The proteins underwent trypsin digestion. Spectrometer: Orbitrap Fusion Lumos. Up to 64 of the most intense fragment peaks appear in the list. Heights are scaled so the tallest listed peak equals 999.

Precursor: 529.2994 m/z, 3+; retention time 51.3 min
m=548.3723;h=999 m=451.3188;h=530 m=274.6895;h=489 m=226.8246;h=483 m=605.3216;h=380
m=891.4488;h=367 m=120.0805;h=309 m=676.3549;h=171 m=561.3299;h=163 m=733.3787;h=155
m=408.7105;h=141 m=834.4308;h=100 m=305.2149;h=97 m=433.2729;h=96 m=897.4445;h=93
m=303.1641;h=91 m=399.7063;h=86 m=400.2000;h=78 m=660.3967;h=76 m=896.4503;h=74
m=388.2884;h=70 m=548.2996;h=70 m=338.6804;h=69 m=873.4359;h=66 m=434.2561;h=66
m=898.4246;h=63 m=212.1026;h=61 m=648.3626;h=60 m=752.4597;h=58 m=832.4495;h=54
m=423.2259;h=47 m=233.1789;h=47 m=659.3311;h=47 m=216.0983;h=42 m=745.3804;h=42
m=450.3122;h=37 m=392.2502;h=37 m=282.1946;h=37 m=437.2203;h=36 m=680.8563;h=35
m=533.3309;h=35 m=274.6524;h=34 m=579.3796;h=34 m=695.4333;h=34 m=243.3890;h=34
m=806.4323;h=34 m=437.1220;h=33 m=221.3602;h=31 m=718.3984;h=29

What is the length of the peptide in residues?
The peptide has 10 residues.

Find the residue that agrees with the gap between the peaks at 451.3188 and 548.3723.
Between the peaks lies a gap of 97.0535, matching proline (P), for which the residue mass is 97.0528.

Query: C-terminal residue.
Lysine, symbol K.

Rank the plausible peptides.
#1 (+304.21)-ENGAGTGFPK(+304.21) (confident)

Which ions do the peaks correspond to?
451.3188 -> y1, 548.3723 -> y2, 274.6895 -> y2^2, 695.4333 -> y3, 752.4597 -> y4, 434.2561 -> b1, 548.2996 -> b2, 605.3216 -> b3, 676.3549 -> b4, 733.3787 -> b5, 834.4308 -> b6, 891.4488 -> b7, 659.3311 -> b4-NH3, 873.4359 -> b7-H2O, 648.3626 -> a4, 806.4323 -> a6, 216.0983 -> internal GTG, 120.0805 -> F immonium, 305.2149 -> cleaved tag